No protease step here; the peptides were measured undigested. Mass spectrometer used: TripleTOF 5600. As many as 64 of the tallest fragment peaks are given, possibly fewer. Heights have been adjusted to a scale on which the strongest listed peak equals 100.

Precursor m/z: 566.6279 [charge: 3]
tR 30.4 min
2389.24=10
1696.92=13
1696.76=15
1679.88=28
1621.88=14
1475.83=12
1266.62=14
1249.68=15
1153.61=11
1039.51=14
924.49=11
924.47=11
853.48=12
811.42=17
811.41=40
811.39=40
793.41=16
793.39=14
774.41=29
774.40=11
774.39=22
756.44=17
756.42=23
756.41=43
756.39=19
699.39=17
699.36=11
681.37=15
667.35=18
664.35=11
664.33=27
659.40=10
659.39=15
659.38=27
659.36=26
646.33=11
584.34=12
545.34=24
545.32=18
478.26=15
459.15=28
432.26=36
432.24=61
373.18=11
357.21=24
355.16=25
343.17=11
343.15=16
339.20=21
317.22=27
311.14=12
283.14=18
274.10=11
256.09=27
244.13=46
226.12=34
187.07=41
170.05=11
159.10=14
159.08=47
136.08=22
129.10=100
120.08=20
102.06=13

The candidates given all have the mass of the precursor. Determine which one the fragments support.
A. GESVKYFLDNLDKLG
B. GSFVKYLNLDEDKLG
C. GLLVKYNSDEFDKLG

Candidate A, GESVKYFLDNLDKLG. Series b and y, matched ions: 14 for A, 3 for B and 3 for C.

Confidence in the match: 99%
Annotated peaks: 102.06 is imm E | 120.08 is imm F | 136.08 is imm Y | 159.08 is a_2 | 187.07 is b_2 | 256.09 is b_3-H2O | 274.10 is b_3 | 317.22 is y_3 | 343.15 is int LDN | 355.16 is b_4-H2O | 357.21 is int LDK | 373.18 is b_4 | 432.24 is y_4 | 478.26 is int SVKY | 545.32 is y_5 | 646.33 is b_6-H2O | 659.38 is y_6 | 664.33 is b_6 | 756.39 is y_7-H2O | 756.41 is y_13++ | 774.40 is y_7 | 793.39 is b_7-H2O | 811.41 is b_7 | 924.49 is b_8 | 1039.51 is b_9 | 1266.62 is b_11